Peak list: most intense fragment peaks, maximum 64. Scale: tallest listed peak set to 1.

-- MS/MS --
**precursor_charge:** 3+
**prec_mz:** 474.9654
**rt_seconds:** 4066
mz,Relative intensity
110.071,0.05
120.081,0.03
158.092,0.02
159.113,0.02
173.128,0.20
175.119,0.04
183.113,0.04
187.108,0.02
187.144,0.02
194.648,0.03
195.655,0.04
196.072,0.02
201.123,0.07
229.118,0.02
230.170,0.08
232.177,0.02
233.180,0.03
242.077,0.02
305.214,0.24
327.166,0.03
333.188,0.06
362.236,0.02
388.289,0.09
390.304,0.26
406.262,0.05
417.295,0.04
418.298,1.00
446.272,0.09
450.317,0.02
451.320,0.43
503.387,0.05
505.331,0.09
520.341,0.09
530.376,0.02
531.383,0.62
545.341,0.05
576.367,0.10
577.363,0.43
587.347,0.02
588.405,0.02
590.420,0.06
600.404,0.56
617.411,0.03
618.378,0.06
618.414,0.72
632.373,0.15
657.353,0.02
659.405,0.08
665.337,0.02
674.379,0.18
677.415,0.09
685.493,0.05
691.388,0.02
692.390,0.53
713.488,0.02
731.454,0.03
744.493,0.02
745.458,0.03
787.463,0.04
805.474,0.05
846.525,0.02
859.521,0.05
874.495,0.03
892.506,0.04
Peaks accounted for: {"y1": 451.320, "y2": 520.341, "y3": 577.363, "y4": 692.390, "y5": 805.474, "y6": 892.506, "b1": 418.298, "b2": 531.383, "b3": 618.414, "b5": 846.525, "y4-H2O": 674.379, "y5-H2O": 787.463, "y6-H2O": 874.495, "b3-H2O": 600.404, "b4-H2O": 713.488, "a1": 390.304, "a2": 503.387, "a3": 590.420, "internal IS-CO": 173.128, "internal IS-H2O": 183.113, "internal IS": 201.123, "internal LD": 229.118, "internal DGS[Dehydrated]": 242.077, "whole tag": 305.214}
Likeliest peptide: [TMTpro]-IISLDGS[Dehydrated]K[TMTpro] - 0.90
Formula: C52[13C]14H113N11[15N]4O18 | Error: +0.3 ppm | Intensity explained: 76% | Backbone bonds with an ion: 7 of 7 | Precursor neutral mass: 1421.874 Da

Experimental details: Sample species: Rattus norvegicus. Recorded for this sample: material: hippocampus; time: young adult (8 weeks old at start); tmt mix: ethanol gavage and water gavage rats; fraction: 14. For digestion, trypsin was used. Acquisition instrument: Q Exactive HF.